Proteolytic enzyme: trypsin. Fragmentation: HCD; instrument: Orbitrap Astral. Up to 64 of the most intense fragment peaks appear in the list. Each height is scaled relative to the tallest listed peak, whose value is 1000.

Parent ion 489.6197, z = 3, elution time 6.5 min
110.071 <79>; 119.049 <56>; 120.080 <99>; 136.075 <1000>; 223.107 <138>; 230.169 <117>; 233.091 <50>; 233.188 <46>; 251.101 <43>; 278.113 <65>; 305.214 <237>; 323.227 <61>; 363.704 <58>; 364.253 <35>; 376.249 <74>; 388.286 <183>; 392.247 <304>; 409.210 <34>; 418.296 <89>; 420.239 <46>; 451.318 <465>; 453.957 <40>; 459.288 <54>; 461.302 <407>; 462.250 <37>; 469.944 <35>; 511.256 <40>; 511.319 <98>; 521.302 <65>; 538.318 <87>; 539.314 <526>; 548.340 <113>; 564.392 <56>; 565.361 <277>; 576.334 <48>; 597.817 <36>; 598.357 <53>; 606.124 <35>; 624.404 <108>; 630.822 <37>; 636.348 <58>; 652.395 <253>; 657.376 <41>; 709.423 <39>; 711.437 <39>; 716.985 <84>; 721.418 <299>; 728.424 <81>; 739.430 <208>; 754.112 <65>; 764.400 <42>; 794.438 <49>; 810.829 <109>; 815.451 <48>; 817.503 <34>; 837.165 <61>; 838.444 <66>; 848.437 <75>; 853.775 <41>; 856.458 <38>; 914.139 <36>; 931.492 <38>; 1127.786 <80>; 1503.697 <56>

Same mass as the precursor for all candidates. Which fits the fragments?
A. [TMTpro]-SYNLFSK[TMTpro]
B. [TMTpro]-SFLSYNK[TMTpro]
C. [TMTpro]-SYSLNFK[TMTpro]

Select B ([TMTpro]-SFLSYNK[TMTpro]). Matched ions (b and y): 3 for A, 9 for B and 3 for C.

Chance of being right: 99%
Peak identities: 120.080 immonium F, 136.075 immonium Y, 223.107 int SY-CO, 233.091 int SY-H2O, 251.101 int SY, 278.113 int YN, 305.214 cleaved tag, 364.253 a1, 392.247 b1, 451.318 y1, 511.256 int FLSY, 511.319 a2, 521.302 b2-H2O, 538.318 y6^2+, 539.314 b2, 548.340 y2-NH3, 565.361 y2, 624.404 a3, 652.395 b3, 711.437 a4, 721.418 b4-H2O, 728.424 y3, 739.430 b4, 815.451 y4